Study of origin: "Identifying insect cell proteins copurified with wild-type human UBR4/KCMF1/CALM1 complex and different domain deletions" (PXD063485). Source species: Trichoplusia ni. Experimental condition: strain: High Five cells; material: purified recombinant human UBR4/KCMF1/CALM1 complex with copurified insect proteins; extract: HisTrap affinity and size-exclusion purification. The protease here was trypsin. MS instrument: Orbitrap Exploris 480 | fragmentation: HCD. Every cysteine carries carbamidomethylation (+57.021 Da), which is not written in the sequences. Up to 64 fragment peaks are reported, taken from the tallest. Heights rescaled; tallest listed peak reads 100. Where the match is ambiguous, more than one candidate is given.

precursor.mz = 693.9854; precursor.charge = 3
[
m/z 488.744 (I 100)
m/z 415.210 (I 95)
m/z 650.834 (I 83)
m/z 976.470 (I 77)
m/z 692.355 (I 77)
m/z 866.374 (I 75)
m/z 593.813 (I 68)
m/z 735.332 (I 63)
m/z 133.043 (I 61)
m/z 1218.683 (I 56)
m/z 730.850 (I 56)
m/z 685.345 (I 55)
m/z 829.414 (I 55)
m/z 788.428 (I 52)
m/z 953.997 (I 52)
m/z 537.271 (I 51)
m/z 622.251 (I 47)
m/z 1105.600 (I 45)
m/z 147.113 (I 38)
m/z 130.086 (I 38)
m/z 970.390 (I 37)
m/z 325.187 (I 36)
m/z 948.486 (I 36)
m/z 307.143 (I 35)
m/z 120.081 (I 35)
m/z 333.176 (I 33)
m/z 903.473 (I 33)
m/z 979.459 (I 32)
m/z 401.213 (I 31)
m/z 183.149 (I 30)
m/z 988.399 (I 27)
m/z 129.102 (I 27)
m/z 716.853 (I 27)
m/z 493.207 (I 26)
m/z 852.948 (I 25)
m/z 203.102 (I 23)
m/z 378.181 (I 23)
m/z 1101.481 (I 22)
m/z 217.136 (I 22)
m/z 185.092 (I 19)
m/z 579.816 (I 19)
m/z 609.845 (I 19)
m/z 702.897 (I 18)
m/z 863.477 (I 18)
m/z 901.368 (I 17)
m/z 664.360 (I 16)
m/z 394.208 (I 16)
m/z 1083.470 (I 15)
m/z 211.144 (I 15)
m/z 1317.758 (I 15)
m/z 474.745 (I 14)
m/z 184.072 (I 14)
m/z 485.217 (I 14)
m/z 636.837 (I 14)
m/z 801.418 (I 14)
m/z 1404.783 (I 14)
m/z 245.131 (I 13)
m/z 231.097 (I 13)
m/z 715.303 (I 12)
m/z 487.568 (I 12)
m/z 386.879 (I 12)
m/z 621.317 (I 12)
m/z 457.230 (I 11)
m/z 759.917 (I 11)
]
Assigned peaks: [(129.102, "y1-18"), (130.086, "y1-17"), (133.043, "imm C(cam)"), (147.113, "y1"), (185.092, "b2"), (307.143, "y2"), (378.181, "y3"), (493.207, "y4"), (622.251, "y5"), (715.303, "b7"), (735.332, "y6"), (866.374, "y7"), (901.368, "b9"), (970.390, "b10-18"), (979.459, "y8"), (988.399, "b10"), (1083.470, "b11-18"), (1101.481, "b11")]
Sequence: SPGEWSAGESLLMLEDACK
Certainty: secure, 99%
Modified residues: only the fixed ones
Chemical formula: C88H138N22O32S2
Precursor error: +2.6 ppm
Intensity explained: 28%
Cleavages seen: 12 of 18
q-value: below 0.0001
Protein: AT-rich interactive domain-containing protein 4A isoform X2 (LOC113504862, A0A7E5WQX1)
Residues: 1498-1516
Stretches of unproven order: S1-P2, G3-A7, G8-E9